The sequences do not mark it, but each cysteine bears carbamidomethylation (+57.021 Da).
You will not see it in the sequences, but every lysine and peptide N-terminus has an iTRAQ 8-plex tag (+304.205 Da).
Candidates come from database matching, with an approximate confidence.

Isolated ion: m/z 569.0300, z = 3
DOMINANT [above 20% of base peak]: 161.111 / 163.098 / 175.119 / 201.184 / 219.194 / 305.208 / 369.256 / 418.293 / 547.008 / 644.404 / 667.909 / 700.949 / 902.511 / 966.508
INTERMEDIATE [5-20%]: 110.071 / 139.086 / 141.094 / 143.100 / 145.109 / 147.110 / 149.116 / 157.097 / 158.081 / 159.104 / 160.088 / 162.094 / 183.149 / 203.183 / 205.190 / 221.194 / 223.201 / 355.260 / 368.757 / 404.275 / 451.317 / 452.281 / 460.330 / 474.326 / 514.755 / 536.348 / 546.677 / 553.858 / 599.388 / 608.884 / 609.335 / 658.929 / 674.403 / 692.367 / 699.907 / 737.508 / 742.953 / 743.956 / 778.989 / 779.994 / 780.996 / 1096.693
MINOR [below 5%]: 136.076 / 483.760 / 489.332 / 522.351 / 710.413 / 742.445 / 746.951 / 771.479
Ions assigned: 175.119 -> y1, 599.388 -> y5, 608.884 -> y8++, 644.404 -> y9++, 418.293 -> b1, 489.332 -> b2, 674.403 -> b4, 553.858 -> b5++, 658.929 -> b7++
Call: IAGQKPLITR
Match probability: 0.90
PTMs: only the fixed ones; Formula: C63[13C]14H137N21[15N]2O19; Calculated monoisotopic mass: 1704.0871 Da; Error: -11.1 ppm; Backbone bonds with an ion: 6 of 9; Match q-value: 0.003; Order not shown by the fragments: G3-Q4, P6-L7, I8-T9

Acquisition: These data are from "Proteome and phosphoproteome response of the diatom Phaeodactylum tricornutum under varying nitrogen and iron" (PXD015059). Species sampled: Phaeodactylum tricornutum. Recorded for this sample: material: cells. Protease used: trypsin. Acquisition instrument: LTQ Orbitrap Velos.